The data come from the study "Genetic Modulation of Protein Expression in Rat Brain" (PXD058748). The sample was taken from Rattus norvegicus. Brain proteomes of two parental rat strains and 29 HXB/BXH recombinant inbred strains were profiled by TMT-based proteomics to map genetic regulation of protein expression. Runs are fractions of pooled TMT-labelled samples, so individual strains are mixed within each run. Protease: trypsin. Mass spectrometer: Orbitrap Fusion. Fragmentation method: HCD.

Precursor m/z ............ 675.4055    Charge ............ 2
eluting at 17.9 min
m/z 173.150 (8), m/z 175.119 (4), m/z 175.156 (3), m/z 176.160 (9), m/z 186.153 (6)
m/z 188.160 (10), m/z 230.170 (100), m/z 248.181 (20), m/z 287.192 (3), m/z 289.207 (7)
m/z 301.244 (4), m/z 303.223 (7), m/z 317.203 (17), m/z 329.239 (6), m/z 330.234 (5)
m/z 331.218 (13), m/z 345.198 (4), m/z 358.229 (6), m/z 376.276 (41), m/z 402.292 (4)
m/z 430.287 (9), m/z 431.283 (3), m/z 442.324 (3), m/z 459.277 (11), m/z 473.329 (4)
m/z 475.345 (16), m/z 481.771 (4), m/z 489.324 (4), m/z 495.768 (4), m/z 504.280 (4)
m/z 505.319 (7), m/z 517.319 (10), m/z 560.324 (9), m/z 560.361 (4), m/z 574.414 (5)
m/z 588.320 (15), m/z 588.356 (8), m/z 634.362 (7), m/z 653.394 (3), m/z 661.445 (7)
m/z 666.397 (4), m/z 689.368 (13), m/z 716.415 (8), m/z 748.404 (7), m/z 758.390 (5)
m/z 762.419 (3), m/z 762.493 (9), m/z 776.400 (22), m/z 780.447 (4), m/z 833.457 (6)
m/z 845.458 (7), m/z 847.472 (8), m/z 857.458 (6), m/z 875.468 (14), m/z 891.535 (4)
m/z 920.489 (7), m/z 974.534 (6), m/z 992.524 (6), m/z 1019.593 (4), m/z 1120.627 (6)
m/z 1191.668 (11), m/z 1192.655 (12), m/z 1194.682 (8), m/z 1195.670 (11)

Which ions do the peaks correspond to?
376.276,y1 +K[TMT6plex]
475.345,y2 +V
574.414,y3 +V
661.445,y4 +S
762.493,y5 +T
891.535,y6 +E
1019.593,y7 +Q
331.218,b1 +[TMT6plex]-T
459.277,b2 +Q
588.320,b3 +E
689.368,b4 +T
776.400,b5 +S
875.468,b6 +V
974.534,b7 +V
758.390,b5-H2O
857.458,b6-H2O
303.223,a1
431.283,a2
560.324,a3
748.404,a5
847.472,a6
666.397,parent-H2O(2+)
230.170,intact tag

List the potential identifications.
[TMT6plex]-TQETSVVK[TMT6plex]
Conf.: 99%